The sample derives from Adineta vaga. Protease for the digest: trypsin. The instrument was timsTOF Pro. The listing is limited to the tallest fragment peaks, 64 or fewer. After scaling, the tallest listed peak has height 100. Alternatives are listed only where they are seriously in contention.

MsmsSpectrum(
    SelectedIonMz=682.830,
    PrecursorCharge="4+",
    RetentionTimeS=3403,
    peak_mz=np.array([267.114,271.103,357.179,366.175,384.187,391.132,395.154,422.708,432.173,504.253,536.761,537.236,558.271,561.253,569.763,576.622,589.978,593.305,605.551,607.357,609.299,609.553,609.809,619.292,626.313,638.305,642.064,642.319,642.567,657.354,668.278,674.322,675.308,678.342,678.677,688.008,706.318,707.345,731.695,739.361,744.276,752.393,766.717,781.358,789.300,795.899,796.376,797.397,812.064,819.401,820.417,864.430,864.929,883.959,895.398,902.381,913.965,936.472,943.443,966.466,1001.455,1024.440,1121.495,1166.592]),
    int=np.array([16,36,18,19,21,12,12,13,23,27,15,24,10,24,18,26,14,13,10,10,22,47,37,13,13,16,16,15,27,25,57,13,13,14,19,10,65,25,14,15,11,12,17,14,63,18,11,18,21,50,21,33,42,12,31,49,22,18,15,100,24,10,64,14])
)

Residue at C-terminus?
Lysine (K).

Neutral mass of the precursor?
M = (m/z − 1.00728) × 4 = 2727.291 Da.

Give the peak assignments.
y4 537.236, y5 +M 668.278, y6 +I 781.358, y7 +N 895.398, y8 +E 1024.440, y9 +P 1121.495, y9^2+ 561.253, y12^2+ +DLK 739.361, y13^2+ +L 795.899, y14^2+ +H 864.430, y14^3+ 576.622, y15^2+ +V 913.965, y20^3+ 812.064, y21^4+ +M 642.064, b3 +YMH 432.173, b6 +ENN 789.300, b6^2+ 395.154, b7 +I 902.381, b8 +V 1001.455, b9^2+ +H 569.763, b10^2+ +L 626.313, b11-NH3^2+ 675.308, a2 267.114, ENI internal 357.179, HLD internal 366.175, C(cam)ET internal 391.132, y21^4+ isotope 642.319, y21^4+ 2nd isotope 642.567, y14^2+ isotope 864.929

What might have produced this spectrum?
* YMHENNIVHLDLKPENIMC(cam)ETK, 99%